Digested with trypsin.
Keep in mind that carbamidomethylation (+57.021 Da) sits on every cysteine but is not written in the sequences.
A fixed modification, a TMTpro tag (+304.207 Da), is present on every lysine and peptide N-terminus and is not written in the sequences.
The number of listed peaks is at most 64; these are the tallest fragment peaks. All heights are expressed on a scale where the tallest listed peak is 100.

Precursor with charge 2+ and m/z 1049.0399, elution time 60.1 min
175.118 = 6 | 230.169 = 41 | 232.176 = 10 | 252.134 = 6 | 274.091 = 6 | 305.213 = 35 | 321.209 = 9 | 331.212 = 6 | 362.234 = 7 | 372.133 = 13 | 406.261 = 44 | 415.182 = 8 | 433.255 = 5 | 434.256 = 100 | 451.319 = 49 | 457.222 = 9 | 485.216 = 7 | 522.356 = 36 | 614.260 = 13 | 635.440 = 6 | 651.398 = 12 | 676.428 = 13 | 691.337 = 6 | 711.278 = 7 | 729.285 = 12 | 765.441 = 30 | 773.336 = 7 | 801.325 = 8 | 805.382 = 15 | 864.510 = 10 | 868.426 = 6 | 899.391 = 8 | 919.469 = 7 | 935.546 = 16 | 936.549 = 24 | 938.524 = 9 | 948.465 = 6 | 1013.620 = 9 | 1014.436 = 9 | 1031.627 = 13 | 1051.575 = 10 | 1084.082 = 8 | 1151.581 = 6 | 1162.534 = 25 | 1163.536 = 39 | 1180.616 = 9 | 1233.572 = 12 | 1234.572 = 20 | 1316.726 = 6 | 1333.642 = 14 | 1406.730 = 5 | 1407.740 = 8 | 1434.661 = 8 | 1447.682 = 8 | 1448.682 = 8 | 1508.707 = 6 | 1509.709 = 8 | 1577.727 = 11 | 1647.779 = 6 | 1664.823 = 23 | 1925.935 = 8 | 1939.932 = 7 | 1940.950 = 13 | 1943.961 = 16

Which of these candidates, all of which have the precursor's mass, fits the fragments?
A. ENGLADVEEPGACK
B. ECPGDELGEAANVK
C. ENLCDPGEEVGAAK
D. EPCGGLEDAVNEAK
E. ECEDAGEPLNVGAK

D, that is, EPCGGLEDAVNEAK. Matched b and y ions: 2 for A, 6 for B, 4 for C, 12 for D and 3 for E.

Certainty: 0.99
Fragment assignments: b1 (434.256), y1 (451.319), a1 (406.261), y2 (522.356), whole tag (305.213), y4 (765.441), b8 (1162.534), y6 (935.546), b5 (805.382), PCGG internal (372.133), PCGGLE internal (614.260), y3 (651.398), b9 (1233.572), y5 (864.510), y11 isotope (1407.740), GLED internal (415.182), PCGGL internal (485.216), b3 (691.337), y11 (1406.730)